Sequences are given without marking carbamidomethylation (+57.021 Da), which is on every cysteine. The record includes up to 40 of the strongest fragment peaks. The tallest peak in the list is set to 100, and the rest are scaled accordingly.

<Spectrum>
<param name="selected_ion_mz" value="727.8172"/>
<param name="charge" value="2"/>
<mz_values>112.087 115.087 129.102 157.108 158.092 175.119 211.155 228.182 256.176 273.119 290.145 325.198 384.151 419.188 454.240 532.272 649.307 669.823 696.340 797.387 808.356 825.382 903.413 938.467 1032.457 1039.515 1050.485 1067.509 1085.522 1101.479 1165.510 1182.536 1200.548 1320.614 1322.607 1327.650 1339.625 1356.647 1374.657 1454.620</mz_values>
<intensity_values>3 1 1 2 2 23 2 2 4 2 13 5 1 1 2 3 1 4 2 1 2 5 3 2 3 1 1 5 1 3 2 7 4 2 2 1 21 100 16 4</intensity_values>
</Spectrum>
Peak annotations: imm R-NH3 112.087, y1-H2O 157.108, y1-NH3 158.092, y1 175.119, a2 228.182, b2 256.176, y2-NH3 273.119, y2 290.145, b3-H3PO4 325.198, y3 419.188, b4-H3PO4 454.240, y4 532.272, b6-H3PO4 696.340, b7-H3PO4 825.382, y7 903.413, b8-H3PO4 938.467, y8 1032.457, b9-H3PO4 1067.509, y9-H3PO4 1101.479, b10-H3PO4 1182.536, y10-H3PO4 1200.548, precursor 1454.620
Peptide: RVS(ph)ENQEIEDR
Confidence: 99%
Elemental formula: C54H92N19O26P
Calculated monoisotopic mass: 1453.6199 Da
Precursor error: -0.0 ppm
Explained intensity: 38%
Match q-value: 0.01

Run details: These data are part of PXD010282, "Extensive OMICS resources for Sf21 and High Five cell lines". Species in the dataset: Spodoptera frugiperda and Trichoplusia ni. Recorded for this sample: strain: Sf21; material: cells; extract: tryptic peptides, high pH reversed-phase prefractionated; method: MaxQuant Andromeda peak list, HCD FTMS. Proteolytic enzyme: trypsin. Peaks come from MaxQuant's processed lists, in which most multiply charged fragments are given as 1+.